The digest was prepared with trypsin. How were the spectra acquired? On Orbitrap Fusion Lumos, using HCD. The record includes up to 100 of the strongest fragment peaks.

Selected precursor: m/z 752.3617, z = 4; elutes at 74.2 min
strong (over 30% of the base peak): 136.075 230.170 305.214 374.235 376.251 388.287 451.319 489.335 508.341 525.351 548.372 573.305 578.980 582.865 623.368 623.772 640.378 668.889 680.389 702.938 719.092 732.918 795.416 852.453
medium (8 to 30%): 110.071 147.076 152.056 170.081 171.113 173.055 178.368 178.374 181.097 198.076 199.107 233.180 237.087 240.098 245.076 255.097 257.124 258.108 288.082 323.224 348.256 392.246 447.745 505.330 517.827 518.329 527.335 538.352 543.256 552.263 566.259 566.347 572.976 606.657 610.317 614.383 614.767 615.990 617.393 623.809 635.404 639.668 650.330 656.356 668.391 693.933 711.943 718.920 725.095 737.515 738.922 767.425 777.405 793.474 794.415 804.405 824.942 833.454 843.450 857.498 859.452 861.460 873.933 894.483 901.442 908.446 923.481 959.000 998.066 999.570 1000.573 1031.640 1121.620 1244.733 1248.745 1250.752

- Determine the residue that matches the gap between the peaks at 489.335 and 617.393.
  That is a gap of 128.058, so it matches glutamine (Q) (residue mass 128.059).

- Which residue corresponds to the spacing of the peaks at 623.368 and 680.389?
  The distance between the peaks is 57.021, which fits the residue mass of glycine (G), 57.021.

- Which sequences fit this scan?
  [TMTpro]-AIQK[TMTpro]DDGQS[Phospho]DS[Phospho]QAVDGDGK[TMTpro]
Assignment confidence: 0.99
Not ruled out: none

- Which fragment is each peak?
  DDG internal 288.08 | tag ion 305.21 | a1 348.26 | b1 376.25 | y6²⁺ 447.75 | y1 451.32 | b2 489.34 | y2 508.34 | b4²⁺ 525.35 | b5²⁺ 582.87 | b3 617.39 | y3 623.37 | b6²⁺ 640.38 | b7²⁺ 668.89 | y4 680.39 | b8²⁺ 732.92 | b9-H3PO4²⁺ 767.43 | y5-H2O 777.41 | y5 795.42 | b10-H3PO4²⁺ 824.94 | b10²⁺ 873.93 | y6 894.48 | b11-H3PO4²⁺ 908.45

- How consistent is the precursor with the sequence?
  The m/z should be 752.3623 in theory, so the error is -0.8 ppm.

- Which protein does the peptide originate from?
  Chromogranin-A (Chga, P26339), residues 272 to 290.

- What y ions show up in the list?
  y1, y2, y3, y4, y5 and y6.

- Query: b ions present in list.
  b1, b2, b3, b4, b5, b6, b7, b8 and b10.